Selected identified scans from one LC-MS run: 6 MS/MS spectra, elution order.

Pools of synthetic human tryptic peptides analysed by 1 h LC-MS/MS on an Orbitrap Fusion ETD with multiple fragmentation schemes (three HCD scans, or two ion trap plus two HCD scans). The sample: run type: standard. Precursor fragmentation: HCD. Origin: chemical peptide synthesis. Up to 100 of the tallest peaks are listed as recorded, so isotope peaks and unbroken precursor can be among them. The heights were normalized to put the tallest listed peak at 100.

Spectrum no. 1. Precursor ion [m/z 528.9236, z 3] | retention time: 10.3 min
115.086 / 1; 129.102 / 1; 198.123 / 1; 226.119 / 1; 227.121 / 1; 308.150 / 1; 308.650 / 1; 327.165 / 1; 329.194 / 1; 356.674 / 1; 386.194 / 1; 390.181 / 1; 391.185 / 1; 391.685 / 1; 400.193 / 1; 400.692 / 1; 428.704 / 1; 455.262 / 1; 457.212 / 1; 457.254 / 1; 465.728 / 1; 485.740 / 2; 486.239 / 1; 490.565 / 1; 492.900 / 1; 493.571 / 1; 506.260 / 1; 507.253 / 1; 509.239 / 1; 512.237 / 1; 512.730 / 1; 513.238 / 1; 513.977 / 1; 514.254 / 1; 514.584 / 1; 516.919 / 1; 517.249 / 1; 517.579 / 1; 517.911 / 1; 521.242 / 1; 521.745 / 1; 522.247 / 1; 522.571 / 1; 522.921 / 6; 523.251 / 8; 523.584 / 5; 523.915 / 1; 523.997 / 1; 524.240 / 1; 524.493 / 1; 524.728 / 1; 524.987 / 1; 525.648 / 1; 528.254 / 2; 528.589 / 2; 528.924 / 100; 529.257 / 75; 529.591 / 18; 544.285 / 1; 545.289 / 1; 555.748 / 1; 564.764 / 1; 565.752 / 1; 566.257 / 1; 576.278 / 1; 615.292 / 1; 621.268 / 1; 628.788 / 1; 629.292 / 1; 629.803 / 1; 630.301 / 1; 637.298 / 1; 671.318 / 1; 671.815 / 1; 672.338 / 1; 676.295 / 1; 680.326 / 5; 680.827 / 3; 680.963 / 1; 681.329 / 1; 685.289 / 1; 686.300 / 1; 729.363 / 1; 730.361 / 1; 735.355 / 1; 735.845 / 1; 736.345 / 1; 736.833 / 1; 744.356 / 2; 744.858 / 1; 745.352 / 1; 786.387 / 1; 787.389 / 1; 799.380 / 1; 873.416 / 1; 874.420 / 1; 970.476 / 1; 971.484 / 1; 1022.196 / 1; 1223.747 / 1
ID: PQTKC[Carbamidomethyl]PSGGQSQGPR (0.99)
Bond coverage: 12 of 14 | Measured neutral mass: 1583.749 Da
Fragment annotation:
mz,ion
198.12,a2
226.12,b2
227.12,b2 isotope
308.15,b5++
308.65,b5++ isotope
327.17,b3
329.19,y3
356.67,b6++
390.18,int(TKC[Carbamidomethyl])
400.19,b7++
400.69,b7++ isotope
428.70,b8++
455.26,b4
457.21,b9++
457.25,y4
485.74,y10++
486.24,y10++ isotope
512.24,b10-H2O++
512.73,b10-NH3++
521.24,b10++
521.75,b10++ isotope
522.25,b10++ 2nd isotope
522.92,precursor-H2O+++
523.25,precursor-NH3+++
523.58,precursor-NH3+++ isotope
523.92,precursor-NH3+++ 2nd isotope
528.92,precursor+++
529.26,precursor+++ isotope
529.59,precursor+++ 2nd isotope
544.29,y5
545.29,y5 isotope
555.75,b11-H2O++
564.76,b11++
565.75,y11++
566.26,y11++ isotope
615.29,b5
628.79,b12++
629.29,b12++ isotope
629.80,y12++
630.30,y12++ isotope
671.32,y13-H2O++
671.82,y13-H2O++ isotope
672.34,y6
680.33,y13++
680.83,y13++ isotope
681.33,y13++ 2nd isotope
729.36,y7
730.36,y7 isotope
735.36,y14-H2O++
735.85,y14-NH3++
736.35,y14-NH3++ isotope
744.36,y14++
744.86,y14++ isotope
786.39,y8
787.39,y8 isotope
799.38,b7
873.42,y9
874.42,y9 isotope
970.48,y10
971.48,y10 isotope

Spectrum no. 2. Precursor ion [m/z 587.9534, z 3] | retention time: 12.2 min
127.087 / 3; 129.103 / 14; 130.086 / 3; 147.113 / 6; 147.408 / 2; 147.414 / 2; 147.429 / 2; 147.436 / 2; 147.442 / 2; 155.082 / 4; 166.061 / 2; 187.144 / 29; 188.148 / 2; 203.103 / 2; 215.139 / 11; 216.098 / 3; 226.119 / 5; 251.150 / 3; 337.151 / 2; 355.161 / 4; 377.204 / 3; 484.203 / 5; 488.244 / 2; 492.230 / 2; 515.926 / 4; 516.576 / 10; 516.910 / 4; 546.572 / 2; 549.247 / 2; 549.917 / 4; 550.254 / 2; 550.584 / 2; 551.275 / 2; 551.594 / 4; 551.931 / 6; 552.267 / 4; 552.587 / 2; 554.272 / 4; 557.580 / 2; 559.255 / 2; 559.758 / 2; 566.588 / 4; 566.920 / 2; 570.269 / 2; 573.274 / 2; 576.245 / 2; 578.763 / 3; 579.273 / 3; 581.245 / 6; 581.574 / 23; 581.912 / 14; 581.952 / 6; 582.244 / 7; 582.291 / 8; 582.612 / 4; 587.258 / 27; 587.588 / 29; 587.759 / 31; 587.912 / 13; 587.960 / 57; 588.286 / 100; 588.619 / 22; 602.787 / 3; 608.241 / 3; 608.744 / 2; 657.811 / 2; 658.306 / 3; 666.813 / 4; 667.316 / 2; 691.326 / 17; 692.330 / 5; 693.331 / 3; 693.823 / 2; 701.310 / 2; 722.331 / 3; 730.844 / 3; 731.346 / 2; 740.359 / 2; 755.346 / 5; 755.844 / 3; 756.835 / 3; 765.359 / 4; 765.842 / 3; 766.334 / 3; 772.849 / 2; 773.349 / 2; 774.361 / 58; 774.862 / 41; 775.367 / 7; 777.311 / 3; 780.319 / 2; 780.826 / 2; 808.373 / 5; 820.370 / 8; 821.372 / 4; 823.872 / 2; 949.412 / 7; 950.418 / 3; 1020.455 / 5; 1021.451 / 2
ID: TLSQQTC[Carbamidomethyl]KSHVDTEK (0.99)
Bond coverage: 8 of 14 | Measured neutral mass: 1760.838 Da
Fragment annotation:
mz,ion
129.10,y1-H2O
130.09,y1-NH3
147.11,y1
187.14,a2
188.15,a2 isotope
215.14,b2
377.20,y3
492.23,y4
516.58,y13+++
516.91,y13+++ isotope
554.27,y14+++
581.95,precursor-H2O+++
582.29,precursor-H2O+++ isotope
602.79,y10++
657.81,y11-H2O++
658.31,y11-NH3++
666.81,y11++
667.32,y11++ isotope
722.33,y12-NH3++
730.84,y12++
731.35,y12++ isotope
765.36,y13-H2O++
765.84,y13-NH3++
774.36,y13++
774.86,y13++ isotope
775.37,y13++ 2nd isotope
808.37,b14++

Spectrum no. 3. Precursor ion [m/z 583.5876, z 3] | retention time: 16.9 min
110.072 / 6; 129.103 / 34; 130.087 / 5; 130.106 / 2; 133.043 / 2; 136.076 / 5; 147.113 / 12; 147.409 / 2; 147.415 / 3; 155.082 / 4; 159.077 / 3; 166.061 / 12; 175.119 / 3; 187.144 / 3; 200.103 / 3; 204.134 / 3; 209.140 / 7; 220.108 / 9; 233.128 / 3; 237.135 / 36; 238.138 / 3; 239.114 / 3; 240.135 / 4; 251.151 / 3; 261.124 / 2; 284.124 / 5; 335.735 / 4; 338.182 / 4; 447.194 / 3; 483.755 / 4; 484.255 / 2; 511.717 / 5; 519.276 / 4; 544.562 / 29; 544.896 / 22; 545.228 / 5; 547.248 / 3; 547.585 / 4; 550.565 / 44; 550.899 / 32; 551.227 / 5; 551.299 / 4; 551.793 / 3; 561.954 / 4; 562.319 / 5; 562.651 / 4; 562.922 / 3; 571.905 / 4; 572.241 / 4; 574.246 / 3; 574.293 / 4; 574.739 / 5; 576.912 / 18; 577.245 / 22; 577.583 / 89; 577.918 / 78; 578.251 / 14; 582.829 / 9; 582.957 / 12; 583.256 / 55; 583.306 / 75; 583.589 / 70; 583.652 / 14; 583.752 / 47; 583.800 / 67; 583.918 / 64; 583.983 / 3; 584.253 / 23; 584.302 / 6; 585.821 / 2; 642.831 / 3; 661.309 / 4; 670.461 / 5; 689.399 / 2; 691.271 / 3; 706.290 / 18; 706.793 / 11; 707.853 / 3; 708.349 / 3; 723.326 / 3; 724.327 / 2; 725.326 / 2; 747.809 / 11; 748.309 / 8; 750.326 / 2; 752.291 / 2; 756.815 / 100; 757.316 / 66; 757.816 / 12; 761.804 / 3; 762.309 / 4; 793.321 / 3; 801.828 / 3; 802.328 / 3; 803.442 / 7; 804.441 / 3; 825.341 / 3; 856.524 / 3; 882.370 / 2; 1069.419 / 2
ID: VHTGERPFGC[Carbamidomethyl]GEC[Carbamidomethyl]DK (0.99)
Bond coverage: 5 of 14 | Measured neutral mass: 1747.741 Da
Fragment annotation:
mz,ion
110.07,H immonium
129.10,y1-H2O
130.09,y1-NH3
130.11,y1-H2O isotope
133.04,C(cam) immonium
147.11,y1
159.08,int(TG)
209.14,a2
237.14,b2
238.14,b2 isotope
239.11,int(HT)
338.18,b3
550.57,y14+++
550.90,y14+++ isotope
577.58,precursor-H2O+++
577.92,precursor-H2O+++ isotope
578.25,precursor-H2O+++ 2nd isotope
583.59,precursor+++
706.29,y12++
706.79,y12++ isotope
747.81,y13-H2O++
748.31,y13-H2O++ isotope
756.82,y13++
757.32,y13++ isotope
757.82,y13++ 2nd isotope
801.83,b14++
802.33,b14++ isotope
825.34,y14++
1069.42,y9

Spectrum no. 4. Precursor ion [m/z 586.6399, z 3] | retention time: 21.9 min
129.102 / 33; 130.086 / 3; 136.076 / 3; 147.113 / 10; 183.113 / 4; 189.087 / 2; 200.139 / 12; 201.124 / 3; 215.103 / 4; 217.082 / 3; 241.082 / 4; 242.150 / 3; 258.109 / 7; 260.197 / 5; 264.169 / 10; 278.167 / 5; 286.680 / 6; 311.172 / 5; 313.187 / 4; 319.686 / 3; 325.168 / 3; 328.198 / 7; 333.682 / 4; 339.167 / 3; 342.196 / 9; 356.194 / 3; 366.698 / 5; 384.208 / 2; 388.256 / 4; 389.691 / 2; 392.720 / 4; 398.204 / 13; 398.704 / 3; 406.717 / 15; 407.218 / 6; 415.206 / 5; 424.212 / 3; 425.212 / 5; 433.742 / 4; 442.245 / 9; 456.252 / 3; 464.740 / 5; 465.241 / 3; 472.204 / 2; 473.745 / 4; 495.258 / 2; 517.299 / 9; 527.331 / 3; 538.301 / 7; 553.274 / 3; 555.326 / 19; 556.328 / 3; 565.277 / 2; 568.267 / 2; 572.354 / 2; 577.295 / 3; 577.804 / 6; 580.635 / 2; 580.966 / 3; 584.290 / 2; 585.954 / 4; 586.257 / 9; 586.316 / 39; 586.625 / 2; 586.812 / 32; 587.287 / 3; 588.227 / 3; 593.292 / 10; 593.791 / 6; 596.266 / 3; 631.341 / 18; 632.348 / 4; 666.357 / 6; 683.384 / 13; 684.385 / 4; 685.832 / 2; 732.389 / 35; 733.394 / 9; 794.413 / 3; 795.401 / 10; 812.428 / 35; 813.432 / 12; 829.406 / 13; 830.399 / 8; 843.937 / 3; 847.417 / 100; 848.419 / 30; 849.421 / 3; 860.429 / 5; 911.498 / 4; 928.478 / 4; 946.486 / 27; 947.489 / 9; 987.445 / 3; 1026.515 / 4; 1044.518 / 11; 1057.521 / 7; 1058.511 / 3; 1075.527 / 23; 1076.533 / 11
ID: AKQNIQEVDTNEQLK (0.99)
Bond coverage: 14 of 14 | Measured neutral mass: 1756.898 Da
Fragment annotation:
mz,ion
129.10,y1-H2O
130.09,y1-NH3
147.11,y1
183.11,b2-NH3
189.09,int(DT-CO)
200.14,b2
215.10,int(VD)
217.08,int(DT)
242.15,int(IQ)
258.11,int(QE)
260.20,y2
278.17,b5++
311.17,b3-NH3
328.20,b3
333.68,b6-NH3++
342.20,b6++
356.19,int(QNI)
366.70,y6++
388.26,y3
398.20,b7-NH3++
398.70,b7-NH3++ isotope
406.72,b7++
407.22,b7++ isotope
415.21,y7-H2O++
424.21,y7++
425.21,b4-NH3
442.25,b4
456.25,b8++
464.74,y8-H2O++
465.24,y8-H2O++ isotope
472.20,int(QEVD)
473.75,y8++
517.30,y4
527.33,a5
538.30,b5-NH3
555.33,b5
556.33,b5 isotope
580.64,precursor-H2O+++
580.97,precursor-NH3+++
593.29,y10-H2O++
593.79,y10-H2O++ isotope
631.34,y5
632.35,y5 isotope
666.36,b6-NH3
683.38,b6
684.39,b6 isotope
685.83,b12++
732.39,y6
733.39,y6 isotope
794.41,b7-H2O
795.40,b7-NH3
812.43,b7
813.43,b7 isotope
829.41,y7-H2O
843.94,y14++
847.42,y7
848.42,y7 isotope
849.42,y7 2nd isotope
911.50,b8
928.48,y8-H2O
946.49,y8
947.49,y8 isotope
1026.52,b9
1057.52,y9-H2O
1075.53,y9
1076.53,y9 isotope

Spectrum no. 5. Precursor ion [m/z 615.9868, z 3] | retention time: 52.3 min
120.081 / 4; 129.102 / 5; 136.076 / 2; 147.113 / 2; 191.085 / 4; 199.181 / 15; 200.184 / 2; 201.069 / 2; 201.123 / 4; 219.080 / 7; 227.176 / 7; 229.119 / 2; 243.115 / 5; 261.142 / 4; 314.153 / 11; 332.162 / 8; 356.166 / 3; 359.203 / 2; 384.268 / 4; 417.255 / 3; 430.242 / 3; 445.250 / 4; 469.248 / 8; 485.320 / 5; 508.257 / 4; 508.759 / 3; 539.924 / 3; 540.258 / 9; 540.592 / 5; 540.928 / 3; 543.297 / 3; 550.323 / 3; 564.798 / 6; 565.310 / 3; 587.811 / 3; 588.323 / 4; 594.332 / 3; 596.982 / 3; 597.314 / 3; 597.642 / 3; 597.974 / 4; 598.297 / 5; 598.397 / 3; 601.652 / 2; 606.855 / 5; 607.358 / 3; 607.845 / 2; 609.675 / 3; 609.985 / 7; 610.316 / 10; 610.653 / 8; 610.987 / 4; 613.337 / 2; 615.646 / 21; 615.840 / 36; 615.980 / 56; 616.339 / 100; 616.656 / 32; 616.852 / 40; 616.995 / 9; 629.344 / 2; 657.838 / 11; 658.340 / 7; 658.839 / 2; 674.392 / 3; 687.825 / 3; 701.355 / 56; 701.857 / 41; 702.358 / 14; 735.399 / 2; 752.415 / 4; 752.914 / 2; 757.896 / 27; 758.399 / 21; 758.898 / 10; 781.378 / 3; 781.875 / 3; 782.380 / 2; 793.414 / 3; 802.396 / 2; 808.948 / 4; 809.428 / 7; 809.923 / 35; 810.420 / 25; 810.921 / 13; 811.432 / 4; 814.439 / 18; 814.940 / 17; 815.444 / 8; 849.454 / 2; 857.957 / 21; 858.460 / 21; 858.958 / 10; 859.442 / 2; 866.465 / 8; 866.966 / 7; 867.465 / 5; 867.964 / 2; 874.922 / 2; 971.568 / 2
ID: MSLISWLRWNEAPSR (0.99)
Bond coverage: 9 of 14 | Measured neutral mass: 1844.939 Da
Fragment annotation:
mz,ion
191.09,a2
199.18,int(LI-CO)
200.18,int(LI-CO) isotope
201.07,b2-H2O
201.12,int(SL)
219.08,b2
227.18,int(LI)
314.15,b3-H2O
332.16,b3
359.20,y3
417.26,a4
430.24,y4
445.25,b4
508.26,y8++
508.76,y8++ isotope
543.30,y13+++
564.80,y9++
609.99,precursor-H2O+++
610.32,precursor-NH3+++
610.65,precursor-NH3+++ isotope
610.99,precursor-NH3+++ 2nd isotope
657.84,y10++
658.34,y10++ isotope
658.84,y10++ 2nd isotope
701.36,y11++
701.86,y11++ isotope
702.36,y11++ 2nd isotope
757.90,y12++
758.40,y12++ isotope
758.90,y12++ 2nd isotope
814.44,y13++
814.94,y13++ isotope
815.44,y13++ 2nd isotope
857.96,y14++
858.46,y14++ isotope
858.96,y14++ 2nd isotope

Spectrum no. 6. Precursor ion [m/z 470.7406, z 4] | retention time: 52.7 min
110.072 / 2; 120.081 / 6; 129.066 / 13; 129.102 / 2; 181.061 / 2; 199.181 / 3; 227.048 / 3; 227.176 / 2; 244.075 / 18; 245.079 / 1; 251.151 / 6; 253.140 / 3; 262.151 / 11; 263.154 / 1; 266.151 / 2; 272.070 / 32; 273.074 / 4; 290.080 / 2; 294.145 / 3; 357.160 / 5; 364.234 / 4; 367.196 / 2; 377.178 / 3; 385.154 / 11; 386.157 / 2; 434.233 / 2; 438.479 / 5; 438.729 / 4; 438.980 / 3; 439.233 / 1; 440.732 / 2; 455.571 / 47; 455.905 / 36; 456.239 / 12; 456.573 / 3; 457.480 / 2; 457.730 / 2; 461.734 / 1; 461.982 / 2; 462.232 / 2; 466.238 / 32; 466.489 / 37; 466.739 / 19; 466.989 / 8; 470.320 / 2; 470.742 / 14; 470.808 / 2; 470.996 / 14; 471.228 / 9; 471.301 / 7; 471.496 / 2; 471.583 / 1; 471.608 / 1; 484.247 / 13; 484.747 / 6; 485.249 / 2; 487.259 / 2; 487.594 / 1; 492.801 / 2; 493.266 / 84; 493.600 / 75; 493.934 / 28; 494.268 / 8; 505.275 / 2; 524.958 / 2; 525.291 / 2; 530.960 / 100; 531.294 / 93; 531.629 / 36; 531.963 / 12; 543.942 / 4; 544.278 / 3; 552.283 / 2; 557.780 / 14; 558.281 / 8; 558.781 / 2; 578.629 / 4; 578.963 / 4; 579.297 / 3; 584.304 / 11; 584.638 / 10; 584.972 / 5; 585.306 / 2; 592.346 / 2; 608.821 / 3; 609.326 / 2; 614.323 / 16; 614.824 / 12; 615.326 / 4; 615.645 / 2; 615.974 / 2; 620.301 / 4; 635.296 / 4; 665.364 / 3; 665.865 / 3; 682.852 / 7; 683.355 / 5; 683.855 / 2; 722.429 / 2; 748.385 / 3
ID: EC[Carbamidomethyl]LLHLFSFLDKDSR (0.99)
Bond coverage: 13 of 14 | Measured neutral mass: 1878.933 Da
Fragment annotation:
mz,ion
110.07,H immonium
120.08,F immonium
199.18,int(LL-CO)
227.18,int(LL)
251.15,int(LH)
253.14,y4++
262.15,y2
263.15,y2 isotope
272.07,b2-H2O
273.07,b2-H2O isotope
290.08,b2
364.23,int(LLH)
367.20,y6++
377.18,y3
385.15,b3-H2O
386.16,b3-H2O isotope
438.48,y14++++
438.73,y14++++ isotope
438.98,y14++++ 2nd isotope
439.23,y14++++ 3rd isotope
440.73,y7++
455.57,y11+++
455.91,y11+++ isotope
456.24,y11+++ 2nd isotope
456.57,y11+++ 3rd isotope
466.24,precursor-H2O++++
466.49,precursor-NH3++++
466.74,precursor-NH3++++ isotope
466.99,precursor-NH3++++ 2nd isotope
470.74,precursor++++
471.00,precursor++++ isotope
484.25,y8++
484.75,y8++ isotope
485.25,int(HLFS)
487.26,y4-H2O
493.27,y12+++
493.60,y12+++ isotope
493.93,y12+++ 2nd isotope
494.27,y12+++ 3rd isotope
505.28,y4
530.96,y13+++
531.29,y13+++ isotope
531.63,y13+++ 2nd isotope
531.96,y13+++ 3rd isotope
557.78,y9++
558.28,y9++ isotope
558.78,y9++ 2nd isotope
584.30,y14+++
584.64,y14+++ isotope
584.97,y14+++ 2nd isotope
585.31,y14+++ 3rd isotope
614.32,y10++
614.82,y10++ isotope
615.33,y10++ 2nd isotope
620.30,y5
635.30,b5-H2O
682.85,y11++
683.36,y11++ isotope
683.86,y11++ 2nd isotope
748.39,b6-H2O